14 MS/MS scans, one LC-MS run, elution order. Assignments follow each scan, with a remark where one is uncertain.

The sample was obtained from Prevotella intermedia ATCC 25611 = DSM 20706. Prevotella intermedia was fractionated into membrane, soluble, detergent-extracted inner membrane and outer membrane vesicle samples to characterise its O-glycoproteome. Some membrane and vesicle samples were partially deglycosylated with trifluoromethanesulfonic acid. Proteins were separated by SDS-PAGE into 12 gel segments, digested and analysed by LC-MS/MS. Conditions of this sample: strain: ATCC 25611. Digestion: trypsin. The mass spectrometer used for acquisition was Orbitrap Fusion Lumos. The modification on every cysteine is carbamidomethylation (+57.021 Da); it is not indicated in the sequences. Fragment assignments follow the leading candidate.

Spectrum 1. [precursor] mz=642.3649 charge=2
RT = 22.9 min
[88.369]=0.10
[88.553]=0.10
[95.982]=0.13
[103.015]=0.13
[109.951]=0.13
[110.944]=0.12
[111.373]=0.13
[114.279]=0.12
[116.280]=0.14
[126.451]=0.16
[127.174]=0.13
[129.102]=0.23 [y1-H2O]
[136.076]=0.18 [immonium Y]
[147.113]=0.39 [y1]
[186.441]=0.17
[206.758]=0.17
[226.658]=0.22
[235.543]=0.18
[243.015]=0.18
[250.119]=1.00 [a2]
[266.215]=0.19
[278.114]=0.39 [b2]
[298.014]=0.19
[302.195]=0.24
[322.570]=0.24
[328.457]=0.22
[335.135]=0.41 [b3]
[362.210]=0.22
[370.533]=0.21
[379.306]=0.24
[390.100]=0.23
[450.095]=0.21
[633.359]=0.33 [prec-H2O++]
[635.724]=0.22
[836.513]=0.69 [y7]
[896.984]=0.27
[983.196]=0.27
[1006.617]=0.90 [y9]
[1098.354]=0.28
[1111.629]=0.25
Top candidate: NYGITVRPVHK (low, 55%)
Neutral mass: 1282.715 Da

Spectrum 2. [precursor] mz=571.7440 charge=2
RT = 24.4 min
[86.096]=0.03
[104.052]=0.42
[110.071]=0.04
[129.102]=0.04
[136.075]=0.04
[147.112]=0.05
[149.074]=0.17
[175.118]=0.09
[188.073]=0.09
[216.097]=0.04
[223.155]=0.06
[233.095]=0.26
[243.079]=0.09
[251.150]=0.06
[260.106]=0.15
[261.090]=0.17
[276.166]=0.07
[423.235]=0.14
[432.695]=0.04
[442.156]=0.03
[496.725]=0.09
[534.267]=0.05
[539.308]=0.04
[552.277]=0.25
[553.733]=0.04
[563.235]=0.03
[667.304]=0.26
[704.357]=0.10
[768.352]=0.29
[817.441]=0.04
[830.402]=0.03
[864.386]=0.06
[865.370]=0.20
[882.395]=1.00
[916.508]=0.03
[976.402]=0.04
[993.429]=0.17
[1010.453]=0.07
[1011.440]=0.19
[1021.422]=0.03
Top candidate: no reliable match
Neutral mass: 1141.473 Da
A peptide near this m/z would explain some peaks: MQNTDEFTR, 2+, precursor 571.25. Ions: 175.12 y1 | 260.11 b2 | 276.17 y2 | 423.24 y3 | 552.28 y4 | 667.30 y5 | 768.35 y6 | 882.40 y7 | 1010.45 y8

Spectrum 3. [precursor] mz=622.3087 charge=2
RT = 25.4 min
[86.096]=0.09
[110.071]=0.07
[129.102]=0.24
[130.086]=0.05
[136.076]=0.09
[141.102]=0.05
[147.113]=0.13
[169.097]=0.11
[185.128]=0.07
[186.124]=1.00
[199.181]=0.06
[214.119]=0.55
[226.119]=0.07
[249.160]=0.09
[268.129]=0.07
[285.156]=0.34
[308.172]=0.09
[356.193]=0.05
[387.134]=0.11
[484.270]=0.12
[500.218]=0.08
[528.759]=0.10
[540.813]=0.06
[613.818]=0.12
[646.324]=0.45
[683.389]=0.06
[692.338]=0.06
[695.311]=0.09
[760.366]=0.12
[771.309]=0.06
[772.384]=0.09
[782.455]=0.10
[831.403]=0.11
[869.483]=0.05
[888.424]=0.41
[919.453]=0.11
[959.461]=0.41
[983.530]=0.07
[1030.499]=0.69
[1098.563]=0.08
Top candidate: unidentified
Neutral mass: 1242.603 Da

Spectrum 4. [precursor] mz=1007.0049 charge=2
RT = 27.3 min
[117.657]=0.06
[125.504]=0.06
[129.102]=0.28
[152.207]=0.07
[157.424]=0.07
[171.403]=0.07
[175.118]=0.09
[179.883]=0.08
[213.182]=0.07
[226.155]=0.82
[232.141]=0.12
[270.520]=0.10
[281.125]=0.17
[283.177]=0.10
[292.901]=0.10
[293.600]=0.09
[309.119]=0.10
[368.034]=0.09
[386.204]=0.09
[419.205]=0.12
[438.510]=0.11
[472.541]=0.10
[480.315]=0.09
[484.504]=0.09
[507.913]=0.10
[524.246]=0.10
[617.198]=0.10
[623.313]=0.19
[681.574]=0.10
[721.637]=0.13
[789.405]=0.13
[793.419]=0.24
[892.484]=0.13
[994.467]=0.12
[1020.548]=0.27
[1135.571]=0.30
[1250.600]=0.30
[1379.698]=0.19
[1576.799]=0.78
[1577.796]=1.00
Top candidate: no confident match
Neutral mass: 2011.995 Da

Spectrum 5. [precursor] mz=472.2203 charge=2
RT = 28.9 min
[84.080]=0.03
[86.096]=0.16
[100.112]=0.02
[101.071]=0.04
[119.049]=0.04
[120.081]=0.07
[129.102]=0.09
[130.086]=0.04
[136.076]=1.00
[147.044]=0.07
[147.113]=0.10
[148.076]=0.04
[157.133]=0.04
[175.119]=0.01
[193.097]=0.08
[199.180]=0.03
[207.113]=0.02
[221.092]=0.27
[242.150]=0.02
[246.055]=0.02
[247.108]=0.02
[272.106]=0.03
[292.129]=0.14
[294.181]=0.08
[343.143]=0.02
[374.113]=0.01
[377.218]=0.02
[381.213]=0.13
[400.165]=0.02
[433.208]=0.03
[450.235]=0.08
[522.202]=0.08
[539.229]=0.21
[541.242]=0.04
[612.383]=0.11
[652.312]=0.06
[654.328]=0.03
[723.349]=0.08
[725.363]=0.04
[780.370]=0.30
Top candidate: unassigned
Neutral mass: 942.426 Da

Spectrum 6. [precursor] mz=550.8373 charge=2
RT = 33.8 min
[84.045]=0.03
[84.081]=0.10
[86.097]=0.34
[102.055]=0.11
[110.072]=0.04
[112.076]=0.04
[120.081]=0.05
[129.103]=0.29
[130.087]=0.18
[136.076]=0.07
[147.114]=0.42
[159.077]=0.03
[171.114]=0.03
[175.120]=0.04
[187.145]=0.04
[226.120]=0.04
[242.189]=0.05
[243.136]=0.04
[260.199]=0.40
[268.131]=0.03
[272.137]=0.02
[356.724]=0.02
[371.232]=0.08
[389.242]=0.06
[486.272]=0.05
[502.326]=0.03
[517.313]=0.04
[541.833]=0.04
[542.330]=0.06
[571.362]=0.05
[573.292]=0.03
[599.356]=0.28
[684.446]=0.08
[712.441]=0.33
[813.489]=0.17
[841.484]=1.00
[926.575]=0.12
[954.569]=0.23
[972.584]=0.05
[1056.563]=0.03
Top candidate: unidentified
Neutral mass: 1099.660 Da

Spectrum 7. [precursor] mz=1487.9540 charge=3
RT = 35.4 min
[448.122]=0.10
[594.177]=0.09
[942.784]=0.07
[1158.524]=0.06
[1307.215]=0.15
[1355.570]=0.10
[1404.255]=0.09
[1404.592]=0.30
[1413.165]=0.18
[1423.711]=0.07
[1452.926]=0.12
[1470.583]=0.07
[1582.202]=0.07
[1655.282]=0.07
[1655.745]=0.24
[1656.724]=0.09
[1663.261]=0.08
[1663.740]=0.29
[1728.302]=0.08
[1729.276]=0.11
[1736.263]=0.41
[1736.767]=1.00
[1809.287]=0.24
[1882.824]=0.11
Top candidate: no confident match
Neutral mass: 4460.840 Da

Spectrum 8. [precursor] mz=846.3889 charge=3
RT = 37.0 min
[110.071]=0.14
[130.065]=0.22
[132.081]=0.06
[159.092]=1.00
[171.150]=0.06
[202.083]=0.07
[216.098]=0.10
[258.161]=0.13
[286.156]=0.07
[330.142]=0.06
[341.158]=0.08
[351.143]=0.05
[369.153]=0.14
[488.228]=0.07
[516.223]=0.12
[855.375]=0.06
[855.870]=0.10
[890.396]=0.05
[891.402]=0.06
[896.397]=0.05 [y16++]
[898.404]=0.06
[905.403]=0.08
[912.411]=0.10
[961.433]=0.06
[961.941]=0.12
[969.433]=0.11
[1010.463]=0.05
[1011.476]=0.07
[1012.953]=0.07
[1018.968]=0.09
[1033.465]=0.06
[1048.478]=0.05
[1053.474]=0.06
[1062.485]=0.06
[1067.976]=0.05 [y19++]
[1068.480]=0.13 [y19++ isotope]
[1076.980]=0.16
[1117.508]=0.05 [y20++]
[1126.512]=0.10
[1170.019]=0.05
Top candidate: M(ox)VGVVEDTQVM(ox)SDASNNLYAFSK (very low, 30%)
Neutral mass: 2536.145 Da

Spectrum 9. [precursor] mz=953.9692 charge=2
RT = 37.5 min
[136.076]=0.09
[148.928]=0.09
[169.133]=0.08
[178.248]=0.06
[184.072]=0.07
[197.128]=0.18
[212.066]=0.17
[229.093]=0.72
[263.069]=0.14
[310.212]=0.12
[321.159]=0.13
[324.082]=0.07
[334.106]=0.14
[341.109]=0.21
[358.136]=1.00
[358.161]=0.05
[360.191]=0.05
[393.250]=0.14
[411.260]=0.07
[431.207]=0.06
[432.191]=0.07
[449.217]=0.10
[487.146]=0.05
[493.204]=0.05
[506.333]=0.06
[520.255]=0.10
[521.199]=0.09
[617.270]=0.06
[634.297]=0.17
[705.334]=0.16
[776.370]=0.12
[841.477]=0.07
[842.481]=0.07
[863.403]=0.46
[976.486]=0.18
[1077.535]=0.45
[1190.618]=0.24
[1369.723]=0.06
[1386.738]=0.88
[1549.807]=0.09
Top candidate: not identified
Neutral mass: 1905.924 Da

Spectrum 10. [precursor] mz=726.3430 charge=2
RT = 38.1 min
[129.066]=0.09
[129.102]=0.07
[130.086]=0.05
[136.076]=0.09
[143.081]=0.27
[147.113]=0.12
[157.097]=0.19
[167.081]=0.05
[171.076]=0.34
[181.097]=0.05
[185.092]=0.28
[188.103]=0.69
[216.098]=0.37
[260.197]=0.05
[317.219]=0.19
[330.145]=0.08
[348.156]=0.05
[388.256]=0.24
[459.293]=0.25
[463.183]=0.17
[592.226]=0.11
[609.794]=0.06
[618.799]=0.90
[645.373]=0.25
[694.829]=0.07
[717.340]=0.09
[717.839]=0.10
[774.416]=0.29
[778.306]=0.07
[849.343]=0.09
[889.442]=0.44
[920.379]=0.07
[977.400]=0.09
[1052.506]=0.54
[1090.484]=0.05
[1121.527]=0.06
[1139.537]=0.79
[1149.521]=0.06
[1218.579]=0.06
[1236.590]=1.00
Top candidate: not identified
Neutral mass: 1450.671 Da

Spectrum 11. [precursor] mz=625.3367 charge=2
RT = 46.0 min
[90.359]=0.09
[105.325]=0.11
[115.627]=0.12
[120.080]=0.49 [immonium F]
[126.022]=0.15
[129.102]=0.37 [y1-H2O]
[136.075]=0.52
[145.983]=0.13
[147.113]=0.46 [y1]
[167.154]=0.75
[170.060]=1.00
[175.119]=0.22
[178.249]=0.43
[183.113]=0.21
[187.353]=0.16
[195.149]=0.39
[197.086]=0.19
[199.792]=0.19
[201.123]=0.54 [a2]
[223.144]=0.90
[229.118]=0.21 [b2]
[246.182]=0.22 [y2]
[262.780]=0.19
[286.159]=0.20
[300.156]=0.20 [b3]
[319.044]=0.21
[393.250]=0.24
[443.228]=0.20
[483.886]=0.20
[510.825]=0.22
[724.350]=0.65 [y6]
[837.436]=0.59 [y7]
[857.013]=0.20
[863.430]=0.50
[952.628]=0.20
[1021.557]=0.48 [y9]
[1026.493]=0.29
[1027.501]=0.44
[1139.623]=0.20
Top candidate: EVALLSDFEVK (fairly high, 90%)
Formula: C57H92N12O19; Intensity explained: 32%; Neutral mass: 1248.659 Da; Order not shown by the fragments: E1-V2, S6-E9

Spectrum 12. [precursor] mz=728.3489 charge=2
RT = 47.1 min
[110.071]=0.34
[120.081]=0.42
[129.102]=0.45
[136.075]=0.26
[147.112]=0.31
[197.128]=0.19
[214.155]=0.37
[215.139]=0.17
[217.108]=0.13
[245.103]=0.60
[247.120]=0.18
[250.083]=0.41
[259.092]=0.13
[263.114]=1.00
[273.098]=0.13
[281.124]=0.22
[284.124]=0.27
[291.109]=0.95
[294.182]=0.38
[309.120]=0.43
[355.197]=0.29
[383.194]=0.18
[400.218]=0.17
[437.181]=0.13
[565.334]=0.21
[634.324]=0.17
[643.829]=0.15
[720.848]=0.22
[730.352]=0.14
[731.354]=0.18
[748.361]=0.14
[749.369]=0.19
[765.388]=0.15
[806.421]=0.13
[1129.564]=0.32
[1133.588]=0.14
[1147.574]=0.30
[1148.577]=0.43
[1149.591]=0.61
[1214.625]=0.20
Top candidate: unknown
Neutral mass: 1454.683 Da

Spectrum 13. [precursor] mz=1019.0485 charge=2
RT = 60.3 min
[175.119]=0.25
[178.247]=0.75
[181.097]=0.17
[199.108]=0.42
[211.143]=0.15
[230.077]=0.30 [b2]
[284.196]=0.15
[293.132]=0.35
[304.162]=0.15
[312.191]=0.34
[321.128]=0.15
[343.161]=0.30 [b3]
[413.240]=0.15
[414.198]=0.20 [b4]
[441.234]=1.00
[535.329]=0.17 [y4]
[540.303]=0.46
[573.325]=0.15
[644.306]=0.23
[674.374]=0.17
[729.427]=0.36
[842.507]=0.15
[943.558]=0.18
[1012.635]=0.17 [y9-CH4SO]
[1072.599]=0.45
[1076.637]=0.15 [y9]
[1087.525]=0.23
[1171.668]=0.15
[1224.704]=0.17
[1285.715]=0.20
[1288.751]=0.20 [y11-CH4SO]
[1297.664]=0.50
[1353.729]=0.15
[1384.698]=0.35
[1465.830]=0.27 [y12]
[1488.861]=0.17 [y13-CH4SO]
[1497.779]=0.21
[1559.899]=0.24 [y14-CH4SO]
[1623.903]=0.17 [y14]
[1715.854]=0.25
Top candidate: NDLAASLEFTIVDILM(ox)KK (medium, 80%)
Neutral mass: 2036.082 Da

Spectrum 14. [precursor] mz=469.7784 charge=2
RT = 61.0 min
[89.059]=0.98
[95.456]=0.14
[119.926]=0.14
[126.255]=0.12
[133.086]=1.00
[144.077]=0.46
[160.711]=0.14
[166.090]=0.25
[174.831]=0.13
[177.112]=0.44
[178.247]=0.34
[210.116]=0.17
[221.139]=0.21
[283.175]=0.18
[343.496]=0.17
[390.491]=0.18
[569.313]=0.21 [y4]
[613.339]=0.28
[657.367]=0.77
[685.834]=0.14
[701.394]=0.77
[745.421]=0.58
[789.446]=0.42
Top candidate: LQKMKYK (low, 40%)
Neutral mass: 937.542 Da